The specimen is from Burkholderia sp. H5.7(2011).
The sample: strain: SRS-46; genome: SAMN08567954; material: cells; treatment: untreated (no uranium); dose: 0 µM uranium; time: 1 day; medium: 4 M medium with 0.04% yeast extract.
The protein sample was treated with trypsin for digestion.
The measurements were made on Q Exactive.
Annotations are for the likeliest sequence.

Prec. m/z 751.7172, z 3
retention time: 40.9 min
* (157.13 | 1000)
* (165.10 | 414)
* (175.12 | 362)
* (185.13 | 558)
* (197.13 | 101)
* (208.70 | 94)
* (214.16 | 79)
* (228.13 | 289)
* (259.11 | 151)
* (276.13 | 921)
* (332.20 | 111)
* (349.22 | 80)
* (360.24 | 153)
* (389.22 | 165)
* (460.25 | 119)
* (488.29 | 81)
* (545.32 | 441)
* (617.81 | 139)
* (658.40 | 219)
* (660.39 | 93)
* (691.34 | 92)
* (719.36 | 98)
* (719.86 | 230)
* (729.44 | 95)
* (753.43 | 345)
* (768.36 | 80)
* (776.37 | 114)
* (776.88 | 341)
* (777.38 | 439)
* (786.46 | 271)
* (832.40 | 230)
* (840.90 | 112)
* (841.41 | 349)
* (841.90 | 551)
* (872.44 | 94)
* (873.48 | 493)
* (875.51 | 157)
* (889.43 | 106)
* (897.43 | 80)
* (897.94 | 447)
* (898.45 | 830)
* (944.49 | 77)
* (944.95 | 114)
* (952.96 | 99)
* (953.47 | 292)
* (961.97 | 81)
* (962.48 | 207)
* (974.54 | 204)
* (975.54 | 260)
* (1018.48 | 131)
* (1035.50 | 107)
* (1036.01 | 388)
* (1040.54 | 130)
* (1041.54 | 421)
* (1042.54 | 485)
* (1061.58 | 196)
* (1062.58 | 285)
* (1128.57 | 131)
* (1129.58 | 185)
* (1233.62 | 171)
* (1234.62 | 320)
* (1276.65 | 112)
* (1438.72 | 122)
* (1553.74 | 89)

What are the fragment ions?
175.12 y1, 360.24 y3, 488.29 y4, 545.32 y5, 658.40 y6, 729.44 y7, 786.46 y8, 974.54 y10, 1061.58 y11, 1233.62 y12, 719.36 y14^2+, 776.37 y15^2+, 840.90 y16^2+, 897.43 y17^2+, 185.13 b2, 332.20 b3, 460.25 b4, 832.40 y16-NH3^2+, 952.96 y18-NH3^2+, 157.13 a2, 389.22 int IFQ

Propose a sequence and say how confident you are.
AIFQLENGFD(cam)STSGALGQGKR (confidence 90%)

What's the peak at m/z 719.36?
The signal at m/z 719.36 is annotated y14^2+: the last 14 residues (GFDSTSGALGQGKR), charge 2+.

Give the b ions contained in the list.
b2, b3 and b4.

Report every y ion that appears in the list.
y1, y3, y4, y5, y6, y7, y8, y10, y11, y12, y14, y15, y16 and y17.

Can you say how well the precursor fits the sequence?
With a calculated m/z of 751.7135, the error comes to +5.0 ppm.